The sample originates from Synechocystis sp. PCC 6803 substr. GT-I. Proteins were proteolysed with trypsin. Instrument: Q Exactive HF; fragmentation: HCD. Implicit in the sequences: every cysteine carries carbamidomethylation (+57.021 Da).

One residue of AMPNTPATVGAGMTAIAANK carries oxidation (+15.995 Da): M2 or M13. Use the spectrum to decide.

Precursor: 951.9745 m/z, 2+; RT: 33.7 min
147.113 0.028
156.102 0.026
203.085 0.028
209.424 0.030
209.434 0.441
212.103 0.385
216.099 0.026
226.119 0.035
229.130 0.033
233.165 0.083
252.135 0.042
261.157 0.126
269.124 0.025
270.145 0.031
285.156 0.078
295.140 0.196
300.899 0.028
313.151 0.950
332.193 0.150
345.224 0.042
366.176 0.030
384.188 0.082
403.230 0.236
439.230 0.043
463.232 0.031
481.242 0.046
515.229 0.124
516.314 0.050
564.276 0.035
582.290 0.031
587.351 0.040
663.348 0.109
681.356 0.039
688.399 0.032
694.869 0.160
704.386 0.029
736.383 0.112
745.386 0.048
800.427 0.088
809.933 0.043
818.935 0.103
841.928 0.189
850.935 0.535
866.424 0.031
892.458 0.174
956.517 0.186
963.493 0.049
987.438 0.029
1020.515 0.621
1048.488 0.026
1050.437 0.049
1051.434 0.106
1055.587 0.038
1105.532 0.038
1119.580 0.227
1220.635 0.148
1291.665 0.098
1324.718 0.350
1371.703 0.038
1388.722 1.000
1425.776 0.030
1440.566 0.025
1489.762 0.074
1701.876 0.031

The modification is located at M13, i.e. AMPNTPATVGAGM(+15.99)TAIAANK. Evidence: y18^2+ at 850.935, y11 at 1020.515 and y15 at 1388.722. Fits M13. Does not fit M2.

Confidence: 99%
Ions assigned: 147.113 (y1) | 261.157 (y2) | 332.193 (y3) | 403.230 (y4) | 516.314 (y5) | 587.351 (y6) | 688.399 (y7) | 892.458 (y9) | 963.493 (y10) | 1020.515 (y11) | 1119.580 (y12) | 1220.635 (y13) | 1291.665 (y14) | 1388.722 (y15) | 694.869 (y15^2+) | 1489.762 (y16) | 745.386 (y16^2+) | 850.935 (y18^2+) | 203.085 (b2) | 515.229 (b5) | 956.517 (y11-CH4SO) | 1055.587 (y12-CH4SO) | 1324.718 (y15-CH4SO) | 1371.703 (y15-NH3) | 1425.776 (y16-CH4SO) | 736.383 (y16-H2O^2+) | 818.935 (y18-CH4SO^2+) | 841.928 (y18-H2O^2+) | 212.103 (PN internal) | 216.099 (NT internal) | 252.135 (TPA-H2O internal) | 270.145 (TPA internal) | 285.156 (VGAG internal) | 295.140 (PNT-H2O internal) | 313.151 (PNT internal) | 384.188 (NTPA internal) | 481.242 (PNTPA internal) | 582.290 (PNTPAT internal)